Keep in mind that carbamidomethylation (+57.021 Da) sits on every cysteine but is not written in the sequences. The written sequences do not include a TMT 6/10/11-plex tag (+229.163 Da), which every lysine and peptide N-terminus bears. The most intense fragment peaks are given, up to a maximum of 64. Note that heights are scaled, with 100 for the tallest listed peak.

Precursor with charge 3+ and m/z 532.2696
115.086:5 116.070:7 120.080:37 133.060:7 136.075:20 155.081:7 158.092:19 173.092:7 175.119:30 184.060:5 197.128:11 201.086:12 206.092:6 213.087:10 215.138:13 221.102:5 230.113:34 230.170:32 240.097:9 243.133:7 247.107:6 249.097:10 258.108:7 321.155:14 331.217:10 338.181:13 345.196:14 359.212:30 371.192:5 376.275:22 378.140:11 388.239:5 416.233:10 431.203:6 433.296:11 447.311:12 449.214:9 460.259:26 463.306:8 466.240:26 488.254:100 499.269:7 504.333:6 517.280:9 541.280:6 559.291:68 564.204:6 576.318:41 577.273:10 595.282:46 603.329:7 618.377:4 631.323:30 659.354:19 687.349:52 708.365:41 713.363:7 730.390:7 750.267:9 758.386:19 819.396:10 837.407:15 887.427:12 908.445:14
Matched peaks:
y(1) +R 175.119
y(2) +Y 338.181
y(3) +Q 466.240
y(4) +E 595.282
y(5) +I 708.365
y(6) +E 837.407
y(7) +A 908.445
b(1) +E 359.212
b(2) +E 488.254
b(3) +A 559.291
b(4) +Q 687.349
b(5) +A 758.386
b(6) +E 887.427
y(1)-NH3 158.092
y(2)-NH3 321.155
y(3)-NH3 449.214
y(4)-H2O 577.273
y(6)-H2O 819.396
b(3)-H2O 541.280
a(1) 331.217
a(2) 460.259
a(4) 659.354
a(5) 730.390
internal-EA-CO 173.092
internal-EA 201.086
internal-EI-CO 215.138
internal-EQ-CO 230.113
internal-EQ-H2O 240.097
internal-EI 243.133
internal-EQ 258.108
internal-IEQ 371.192
immonium Y 136.075
cleaved tag 230.170
Peptide call: EEAQAEIEQYR
Certainty: high
Modifications: only the fixed ones
Monoisotopic mass: 1593.7838 Da
Precursor error: +2.0 ppm
Backbone bonds with an ion: 10 of 10
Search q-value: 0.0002
From protein: V-type proton ATPase subunit G 1 (ATP6V1G1, O75348)
Species: Homo sapiens
Residues the ladder does not order: none

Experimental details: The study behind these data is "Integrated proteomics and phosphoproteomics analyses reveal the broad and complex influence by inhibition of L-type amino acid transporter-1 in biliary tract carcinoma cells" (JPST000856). The analysed material came from Homo sapiens. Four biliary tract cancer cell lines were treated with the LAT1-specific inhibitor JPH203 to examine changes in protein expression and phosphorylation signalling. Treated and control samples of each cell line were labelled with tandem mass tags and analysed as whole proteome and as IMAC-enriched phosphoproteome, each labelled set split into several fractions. Recorded for this sample: strain: KKU-055; material: biliary tract cancer cells; extract: whole proteome. For digestion, trypsin was used. Data were collected on Q Exactive.